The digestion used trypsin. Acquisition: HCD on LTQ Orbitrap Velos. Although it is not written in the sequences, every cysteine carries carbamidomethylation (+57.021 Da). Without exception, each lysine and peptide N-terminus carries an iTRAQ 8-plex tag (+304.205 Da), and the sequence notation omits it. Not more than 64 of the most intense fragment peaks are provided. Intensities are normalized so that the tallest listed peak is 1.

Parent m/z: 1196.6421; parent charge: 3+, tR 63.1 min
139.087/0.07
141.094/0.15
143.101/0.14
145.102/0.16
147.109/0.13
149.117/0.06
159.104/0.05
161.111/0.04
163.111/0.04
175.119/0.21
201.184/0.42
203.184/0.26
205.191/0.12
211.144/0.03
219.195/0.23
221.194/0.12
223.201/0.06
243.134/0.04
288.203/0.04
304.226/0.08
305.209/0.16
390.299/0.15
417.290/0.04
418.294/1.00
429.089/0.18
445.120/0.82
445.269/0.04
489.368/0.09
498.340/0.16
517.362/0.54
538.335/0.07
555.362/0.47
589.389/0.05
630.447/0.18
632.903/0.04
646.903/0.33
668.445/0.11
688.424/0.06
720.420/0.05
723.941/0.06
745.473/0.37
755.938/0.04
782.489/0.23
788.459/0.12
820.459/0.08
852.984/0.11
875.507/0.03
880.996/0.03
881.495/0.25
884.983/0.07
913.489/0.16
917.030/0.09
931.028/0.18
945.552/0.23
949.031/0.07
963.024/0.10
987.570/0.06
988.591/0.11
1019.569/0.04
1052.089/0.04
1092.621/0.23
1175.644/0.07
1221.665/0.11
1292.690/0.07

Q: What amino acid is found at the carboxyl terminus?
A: R = arginine.

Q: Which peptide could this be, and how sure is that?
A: LVLDKDM(ox)AEEGVLEEAEFYNIGPLIR
ID confidence: near certain
Other contenders: none close

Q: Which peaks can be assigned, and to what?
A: 175.12 y1+ | 211.14 internal-PL | 243.13 internal-LE | 288.20 y2+ | 305.21 cleaved tag | 390.30 a1+ | 418.29 b1+ | 489.37 a2+ | 498.34 y4+ | 517.36 b2+ | 538.34 y5-NH3+ | 555.36 y5+ | 589.39 b5++ | 630.45 b3+ | 646.90 b6++ | 668.45 y6+ | 720.42 b7++ | 745.47 b4+ | 755.94 b8++ | 782.49 y7+ | 820.46 b9++ | 884.98 b10++ | 913.49 b11++ | 945.55 y8+ | 963.02 b12++ | 1019.57 b13++ | 1092.62 y9+ | 1221.67 y10+ | 1292.69 y11+